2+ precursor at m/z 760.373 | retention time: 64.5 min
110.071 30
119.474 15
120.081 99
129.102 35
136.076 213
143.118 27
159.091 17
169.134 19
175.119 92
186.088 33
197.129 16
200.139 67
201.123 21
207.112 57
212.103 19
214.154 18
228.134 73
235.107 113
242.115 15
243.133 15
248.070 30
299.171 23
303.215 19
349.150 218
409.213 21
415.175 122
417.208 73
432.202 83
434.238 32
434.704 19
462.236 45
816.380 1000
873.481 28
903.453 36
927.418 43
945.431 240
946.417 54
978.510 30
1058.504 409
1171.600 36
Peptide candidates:
- YANILEPWTPC[Carbamidomethyl]R (prob. 99%)
Molecular formula: C69H102N18O19S | Theoretical neutral mass: 1518.7289 Da | Share of listed intensity explained: 82% | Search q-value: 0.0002 | Source protein: Uncharacterized protein LOC725881 (725881, A0A7M7H4Z2) | Residues: 111-122 | Organism: Apis mellifera | Neutral mass: 1518.731 Da
Fragment matches:
136.076 → imm. Y
159.091 → imm. W
175.119 → y1
186.088 → int AN
200.139 → int NI-CO
207.112 → a2
228.134 → int NI
235.107 → b2
243.133 → int LE
299.171 → int ANI
349.150 → b3
415.175 → y3-NH3
432.202 → y3
434.238 → a4
462.236 → b4
816.380 → y6
927.418 → y7-H2O
945.431 → y7
1058.504 → y8
1171.600 → y9

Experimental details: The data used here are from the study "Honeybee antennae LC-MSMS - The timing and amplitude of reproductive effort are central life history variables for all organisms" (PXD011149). Species: Apis mellifera. Proteins were subjected to digestion with trypsin. The mass spectrometer was Q Exactive.